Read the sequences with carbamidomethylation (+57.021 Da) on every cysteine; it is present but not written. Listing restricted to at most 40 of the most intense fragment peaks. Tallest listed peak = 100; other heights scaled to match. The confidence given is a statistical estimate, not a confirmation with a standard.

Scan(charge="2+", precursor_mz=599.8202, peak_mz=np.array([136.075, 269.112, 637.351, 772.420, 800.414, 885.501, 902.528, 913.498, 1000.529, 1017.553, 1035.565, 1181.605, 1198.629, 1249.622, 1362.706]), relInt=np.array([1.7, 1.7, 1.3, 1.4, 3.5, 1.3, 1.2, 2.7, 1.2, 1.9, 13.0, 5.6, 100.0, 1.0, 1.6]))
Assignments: 269.112 -> y2, 1017.553 -> b8, 637.351 -> b5-NH3, 800.414 -> b6-NH3, 913.498 -> b7-NH3, 1000.529 -> b8-NH3, 1198.629 -> precursor, 136.075 -> Y immonium
Rank 1: NQRRVYISY
Confidence: fairly high, 90%
Alternative assignments: none in contention
Chemical formula: C53H83N17O15
Intensity explained: 82%
Residues whose order the peaks leave open: N1-I7

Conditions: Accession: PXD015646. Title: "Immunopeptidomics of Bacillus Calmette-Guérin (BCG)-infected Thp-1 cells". The peptides went into the measurement without being digested by a protease. Data were collected on Orbitrap Fusion Lumos.